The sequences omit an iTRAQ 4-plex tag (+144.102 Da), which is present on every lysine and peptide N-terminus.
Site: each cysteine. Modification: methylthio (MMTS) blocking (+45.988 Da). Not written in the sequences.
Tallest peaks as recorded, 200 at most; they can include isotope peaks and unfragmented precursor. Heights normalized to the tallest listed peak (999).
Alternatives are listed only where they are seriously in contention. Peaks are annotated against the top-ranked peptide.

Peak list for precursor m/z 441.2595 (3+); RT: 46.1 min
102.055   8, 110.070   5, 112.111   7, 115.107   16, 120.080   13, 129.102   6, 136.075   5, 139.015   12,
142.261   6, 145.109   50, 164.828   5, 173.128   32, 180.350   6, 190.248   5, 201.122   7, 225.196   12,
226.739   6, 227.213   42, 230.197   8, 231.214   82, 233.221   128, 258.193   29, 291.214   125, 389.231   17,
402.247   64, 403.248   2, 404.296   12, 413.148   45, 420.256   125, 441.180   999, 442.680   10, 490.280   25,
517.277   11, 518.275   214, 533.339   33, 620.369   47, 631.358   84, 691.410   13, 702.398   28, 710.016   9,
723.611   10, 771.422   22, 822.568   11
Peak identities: 102.055 (imm E); 115.107 (reporter); 145.109 (intact tag); 173.128 (SL-CO internal); 201.122 (SL internal); 230.197 (a1+); 258.193 (b1+); 291.214 (y1+); 389.231 (b2+); 402.247 (y2-H2O+); 403.248 (y2-H2O+ 13C); 420.256 (y2+); 490.280 (a3+); 518.275 (b3+); 533.339 (y3+); 620.369 (y4+); 631.358 (b4+); 691.410 (y5+); 702.398 (b5+); 771.422 (b6-H2O+)
Interpretation: IMEIASLEK [99%]
Mods: only the fixed ones; Precursor mass error: +0.0 ppm; Share of listed intensity explained: 40%; Cleavages seen: 8 of 8; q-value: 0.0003; Observed mass: 1320.757 Da

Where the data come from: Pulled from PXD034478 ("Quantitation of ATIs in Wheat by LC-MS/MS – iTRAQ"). Species listed for the study: Triticum aestivum and Triticum turgidum subsp. durum. Digestion enzyme: trypsin. Measured on Q Exactive HF.